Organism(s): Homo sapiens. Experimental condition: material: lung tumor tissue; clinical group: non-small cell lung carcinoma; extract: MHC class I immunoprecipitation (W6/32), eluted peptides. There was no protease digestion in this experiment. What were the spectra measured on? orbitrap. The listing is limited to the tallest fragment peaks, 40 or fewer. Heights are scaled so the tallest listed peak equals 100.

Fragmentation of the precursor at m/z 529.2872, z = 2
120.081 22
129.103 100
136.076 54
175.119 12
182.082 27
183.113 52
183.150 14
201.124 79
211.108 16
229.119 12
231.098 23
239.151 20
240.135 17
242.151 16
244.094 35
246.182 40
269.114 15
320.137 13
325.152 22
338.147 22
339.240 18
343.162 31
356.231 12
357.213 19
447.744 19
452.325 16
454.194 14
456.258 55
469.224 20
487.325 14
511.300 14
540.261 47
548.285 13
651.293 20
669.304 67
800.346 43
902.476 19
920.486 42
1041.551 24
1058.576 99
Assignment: AEHPIKISY
Confidence: 0.90
Modifications: none | Formula: C49H76N12O14 | Precursor mass error: -0.5 ppm | Intensity explained: 12% | Backbone bonds with an ion: 4 of 8 | Source protein: Protein-glutamine gamma-glutamyltransferase E (TGM3, Q08188) | Location: 549-557 | Precursor neutral mass: 1056.560 Da | Residues whose order the peaks leave open: A1-H3, P4-I5, K6-I7
Annotation:
ion	m/z
imm. Y	136.076
y1	182.082
y2	269.114
b3-H2O	320.137
b3	338.147
b5	548.285